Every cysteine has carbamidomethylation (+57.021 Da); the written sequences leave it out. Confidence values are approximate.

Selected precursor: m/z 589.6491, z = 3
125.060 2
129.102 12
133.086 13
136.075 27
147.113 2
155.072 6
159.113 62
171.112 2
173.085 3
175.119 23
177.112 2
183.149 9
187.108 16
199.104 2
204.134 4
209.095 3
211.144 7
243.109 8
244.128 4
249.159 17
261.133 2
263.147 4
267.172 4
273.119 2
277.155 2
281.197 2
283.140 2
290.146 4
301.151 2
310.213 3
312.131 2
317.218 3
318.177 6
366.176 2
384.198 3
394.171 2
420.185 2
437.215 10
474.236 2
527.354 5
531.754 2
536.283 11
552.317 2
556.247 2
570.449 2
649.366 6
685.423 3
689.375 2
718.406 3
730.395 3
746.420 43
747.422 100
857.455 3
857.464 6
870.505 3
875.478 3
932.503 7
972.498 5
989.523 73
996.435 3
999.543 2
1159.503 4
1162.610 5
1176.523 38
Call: YIAEKYEGQGTPLLGK (very strong)
Molecular formula: C81H127N19O25
Error: +0.2 ppm
Matched intensity: 28%
Bond coverage: 9 of 15
Explained peaks: y3++ (159.113); imm. Y (136.075); a2+ (249.159); y2-NH3+ (187.108); y1-H2O+ (129.102); int. GQG (243.109); y5+ (527.354); y11+ (1162.610); y2+ (204.134); y7+ (685.423); y9+ (870.505); y3+ (317.218); b2+ (277.155); y10+ (999.543); y1+ (147.113)

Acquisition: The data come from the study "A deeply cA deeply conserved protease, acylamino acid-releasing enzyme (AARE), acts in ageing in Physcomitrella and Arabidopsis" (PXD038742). Sample details: organism: Physcomitrella patens. Protein cleavage by trypsin. Acquisition was done on Q Exactive.